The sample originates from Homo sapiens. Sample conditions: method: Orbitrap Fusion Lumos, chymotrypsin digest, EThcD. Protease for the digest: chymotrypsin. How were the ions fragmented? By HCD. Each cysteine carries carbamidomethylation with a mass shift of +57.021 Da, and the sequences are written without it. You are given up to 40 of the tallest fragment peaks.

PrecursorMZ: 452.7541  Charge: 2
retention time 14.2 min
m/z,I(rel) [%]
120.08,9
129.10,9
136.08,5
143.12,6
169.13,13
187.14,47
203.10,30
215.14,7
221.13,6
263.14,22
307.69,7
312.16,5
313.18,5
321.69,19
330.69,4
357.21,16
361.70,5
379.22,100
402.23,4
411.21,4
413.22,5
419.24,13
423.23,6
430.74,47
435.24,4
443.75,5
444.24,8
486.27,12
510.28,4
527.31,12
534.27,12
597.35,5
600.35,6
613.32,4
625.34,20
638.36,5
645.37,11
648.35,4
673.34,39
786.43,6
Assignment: TIRDRPF
Confidence in the match: 0.99
Runners-up: none found
Calculated mass: 903.4926 Da
Share of listed intensity explained: 42%
Backbone bonds with an ion: 5 of 6
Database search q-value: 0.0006
From protein: Syntenin-1 (SDCBP, O00560)
Protein's organism: Homo sapiens
Specificity: one end was not made by the enzyme
Explained peaks: imm(F) 120.08, a2 187.14, b2 215.14, y2 263.14, b5-17(2+) 313.18, b5(2+) 321.69, b6-17(2+) 361.70, y6(2+) 402.23, y3 419.24, precursor-18(2+) 443.75, precursor-17(2+) 444.24, b4 486.27, y4 534.27, b5-17 625.34, y5-17 673.34, y6-17 786.43